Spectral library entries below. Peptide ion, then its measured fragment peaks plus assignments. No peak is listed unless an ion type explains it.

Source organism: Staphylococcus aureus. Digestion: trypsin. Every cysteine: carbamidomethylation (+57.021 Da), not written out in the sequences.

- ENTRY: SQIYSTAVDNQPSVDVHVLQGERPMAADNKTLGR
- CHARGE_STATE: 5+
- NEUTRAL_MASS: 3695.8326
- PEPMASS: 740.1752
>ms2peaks
mass=260.124 | rel=0.04 | assignment=int STA; mass=277.154 | rel=0.05 | assignment=int IY; mass=329.146 | rel=0.04 | assignment=int VDN; mass=329.182 | rel=0.30 | assignment=b3; mass=344.708 | rel=0.05 | assignment=y6^2; mass=358.136 | rel=0.06 | assignment=int DNQ;
mass=359.192 | rel=0.05 | assignment=int STAV; mass=399.188 | rel=0.08 | assignment=int PSVD; mass=446.273 | rel=0.06 | assignment=y4; mass=457.205 | rel=0.06 | assignment=int VDNQ; mass=492.247 | rel=0.08 | assignment=b4; mass=498.255 | rel=0.03 | assignment=int PSVDV;
mass=635.315 | rel=0.05 | assignment=int PSVDVH; mass=662.316 | rel=0.03 | assignment=b6-18; mass=665.012 | rel=0.04 | assignment=y18^3; mass=665.357 | rel=0.07 | assignment=y12^2; mass=688.417 | rel=0.05 | assignment=y6; mass=698.043 | rel=0.05 | assignment=y19^3;
mass=733.359 | rel=0.07 | assignment=b7-18; mass=736.387 | rel=0.03 | assignment=y20^3; mass=736.720 | rel=0.07 | assignment=y20^3 13C; mass=751.366 | rel=0.07 | assignment=b7; mass=758.386 | rel=0.06 | assignment=y14^2; mass=769.406 | rel=0.05 | assignment=y21^3;
mass=798.417 | rel=0.09 | assignment=y22^3; mass=822.419 | rel=0.07 | assignment=y15^2; mass=830.770 | rel=1.00 | assignment=y23^3; mass=850.436 | rel=0.03 | assignment=b8; mass=878.961 | rel=0.23 | assignment=y16^2; mass=911.476 | rel=0.04 | assignment=y25^3;
mass=928.496 | rel=0.13 | assignment=y17^2; mass=949.818 | rel=0.11 | assignment=y26^3; mass=982.841 | rel=0.07 | assignment=y27^3; mass=997.025 | rel=0.17 | assignment=y18^2; mass=1006.510 | rel=0.03 | assignment=y28^3; mass=1046.560 | rel=0.08 | assignment=y19^2;
mass=1104.073 | rel=0.11 | assignment=y20^2; mass=1153.606 | rel=0.03 | assignment=y21^2; mass=1173.606 | rel=0.03 | assignment=y11; mass=1197.120 | rel=0.05 | assignment=y22^2; mass=1245.658 | rel=0.27 | assignment=y23^2
Chance of being right: 0.99

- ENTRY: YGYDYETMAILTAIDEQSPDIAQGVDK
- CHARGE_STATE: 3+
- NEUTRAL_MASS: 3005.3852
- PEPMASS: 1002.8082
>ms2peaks
mass=213.087 | rel=0.08 | assignment=int PD; mass=216.098 | rel=0.05 | assignment=int QS; mass=229.119 | rel=0.06 | assignment=int ID; mass=245.078 | rel=0.07 | assignment=int DE; mass=262.140 | rel=0.21 | assignment=y2; mass=293.113 | rel=0.09 | assignment=int YE;
mass=373.137 | rel=0.07 | assignment=int DEQ; mass=399.263 | rel=0.04 | assignment=int AILT; mass=401.206 | rel=0.04 | assignment=y4-17; mass=418.231 | rel=0.26 | assignment=y4; mass=471.749 | rel=0.11 | assignment=y9^2; mass=499.183 | rel=0.12 | assignment=b4;
mass=525.268 | rel=0.05 | assignment=int PDIAQ; mass=529.264 | rel=0.07 | assignment=y5-17; mass=546.289 | rel=0.18 | assignment=y5; mass=570.288 | rel=0.04 | assignment=y11-18^2; mass=599.316 | rel=0.05 | assignment=y6-18; mass=617.328 | rel=0.36 | assignment=y6;
mass=730.417 | rel=0.17 | assignment=y7; mass=791.285 | rel=0.06 | assignment=b6; mass=845.439 | rel=0.08 | assignment=y8; mass=874.329 | rel=0.05 | assignment=b7-18; mass=892.338 | rel=0.06 | assignment=b7; mass=925.461 | rel=0.04 | assignment=y9-17;
mass=942.495 | rel=1.00 | assignment=y9; mass=1005.367 | rel=0.04 | assignment=b8-18; mass=1023.375 | rel=0.06 | assignment=b8; mass=1029.524 | rel=0.57 | assignment=y10; mass=1076.412 | rel=0.13 | assignment=b9-18; mass=1094.413 | rel=0.30 | assignment=b9;
mass=1140.552 | rel=0.17 | assignment=y11-17; mass=1189.499 | rel=0.05 | assignment=b10-18; mass=1207.498 | rel=0.28 | assignment=b10; mass=1268.610 | rel=0.08 | assignment=y12-18; mass=1286.630 | rel=0.17 | assignment=y12; mass=1401.656 | rel=0.32 | assignment=y13;
mass=1403.629 | rel=0.08 | assignment=b12-18; mass=1474.663 | rel=0.06 | assignment=b13-18; mass=1514.736 | rel=0.12 | assignment=y14; mass=1585.773 | rel=0.05 | assignment=y15
Chance of being right: 0.90

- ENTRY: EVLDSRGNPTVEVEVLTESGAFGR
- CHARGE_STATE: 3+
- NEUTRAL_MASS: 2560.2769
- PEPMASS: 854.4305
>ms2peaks
mass=201.124 | rel=0.34 | assignment=a2; mass=229.119 | rel=0.34 | assignment=b2; mass=232.142 | rel=0.12 | assignment=y2; mass=276.136 | rel=0.10 | assignment=int GAF; mass=340.153 | rel=0.08 | assignment=int EVE-18; mass=358.163 | rel=0.13 | assignment=int EVE;
mass=379.210 | rel=0.11 | assignment=y3; mass=507.268 | rel=0.37 | assignment=y5; mass=526.267 | rel=0.17 | assignment=b10-18^2; mass=535.270 | rel=0.08 | assignment=b10^2; mass=575.797 | rel=0.12 | assignment=b11-18^2; mass=584.807 | rel=0.08 | assignment=b11^2;
mass=594.299 | rel=0.51 | assignment=y6; mass=649.324 | rel=0.51 | assignment=b12^2; mass=690.355 | rel=0.08 | assignment=b13-17^2; mass=698.865 | rel=0.10 | assignment=b13^2; mass=723.342 | rel=0.44 | assignment=y7; mass=763.381 | rel=0.25 | assignment=b14^2;
mass=824.390 | rel=1.00 | assignment=y8; mass=871.424 | rel=0.30 | assignment=b8; mass=919.464 | rel=0.08 | assignment=y9-18; mass=937.477 | rel=0.67 | assignment=y9; mass=1036.546 | rel=0.37 | assignment=y10; mass=1069.536 | rel=0.24 | assignment=b10;
mass=1165.597 | rel=0.29 | assignment=y11; mass=1168.601 | rel=0.34 | assignment=b11; mass=1264.664 | rel=0.15 | assignment=y12; mass=1297.649 | rel=0.28 | assignment=b12; mass=1393.707 | rel=0.08 | assignment=y13; mass=1394.699 | rel=0.13 | assignment=y13 13C;
mass=1396.705 | rel=0.09 | assignment=b13; mass=1525.768 | rel=0.16 | assignment=b14; mass=1624.813 | rel=0.09 | assignment=b15
Chance of being right: 0.98

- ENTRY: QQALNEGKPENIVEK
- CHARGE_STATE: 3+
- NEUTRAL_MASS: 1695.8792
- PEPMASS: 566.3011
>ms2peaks
mass=129.103 | rel=0.99 | assignment=y1-18; mass=130.087 | rel=0.15 | assignment=y1-17; mass=147.113 | rel=0.26 | assignment=y1; mass=239.114 | rel=0.10 | assignment=b2-18; mass=240.098 | rel=0.63 | assignment=b2-17; mass=258.145 | rel=0.18 | assignment=y2-18;
mass=276.156 | rel=0.22 | assignment=y2; mass=311.135 | rel=0.42 | assignment=b3-17; mass=375.228 | rel=0.19 | assignment=y3; mass=414.728 | rel=0.21 | assignment=y7^2; mass=560.297 | rel=0.24 | assignment=p-18^3; mass=602.354 | rel=0.11 | assignment=y5;
mass=628.830 | rel=0.22 | assignment=y11^2; mass=666.323 | rel=0.11 | assignment=b6-18; mass=685.374 | rel=0.15 | assignment=y12^2; mass=720.890 | rel=0.29 | assignment=y13^2; mass=723.340 | rel=0.17 | assignment=b7-18; mass=828.447 | rel=1.00 | assignment=y7;
mass=1013.560 | rel=0.11 | assignment=y9
Chance of being right: 0.99